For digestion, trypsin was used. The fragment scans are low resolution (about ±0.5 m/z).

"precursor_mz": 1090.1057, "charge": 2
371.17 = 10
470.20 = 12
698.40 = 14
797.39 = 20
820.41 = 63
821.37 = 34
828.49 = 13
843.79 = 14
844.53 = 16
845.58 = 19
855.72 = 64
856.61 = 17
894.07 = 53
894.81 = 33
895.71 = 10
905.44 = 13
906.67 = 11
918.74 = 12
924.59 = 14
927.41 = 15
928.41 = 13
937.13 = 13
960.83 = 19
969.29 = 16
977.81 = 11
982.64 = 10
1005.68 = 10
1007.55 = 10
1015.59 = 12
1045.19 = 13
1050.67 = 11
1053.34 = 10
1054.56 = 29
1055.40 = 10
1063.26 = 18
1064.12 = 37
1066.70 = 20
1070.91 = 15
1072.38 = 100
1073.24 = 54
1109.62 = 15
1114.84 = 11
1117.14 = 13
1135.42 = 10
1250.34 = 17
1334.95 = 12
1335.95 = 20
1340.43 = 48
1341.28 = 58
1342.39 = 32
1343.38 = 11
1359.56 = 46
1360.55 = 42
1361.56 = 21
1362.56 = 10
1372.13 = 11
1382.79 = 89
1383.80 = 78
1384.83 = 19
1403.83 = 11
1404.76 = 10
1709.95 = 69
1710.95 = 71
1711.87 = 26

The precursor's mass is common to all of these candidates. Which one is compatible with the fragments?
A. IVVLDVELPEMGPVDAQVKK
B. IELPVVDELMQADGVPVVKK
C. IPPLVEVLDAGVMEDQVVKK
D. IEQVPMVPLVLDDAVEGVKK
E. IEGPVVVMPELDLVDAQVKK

D.

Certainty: 99%
Peak identities: b3 at 371.17, b4 at 470.20, b6 at 698.40, b7 at 797.39, y8-17 at 828.49, y8 at 845.58, y16^2 at 855.72, y18^2 at 969.29, b9 at 1007.55, b12 at 1334.95, y13 at 1382.79, y13 M+1 at 1383.80, y16 at 1709.95, y16 M+1 at 1710.95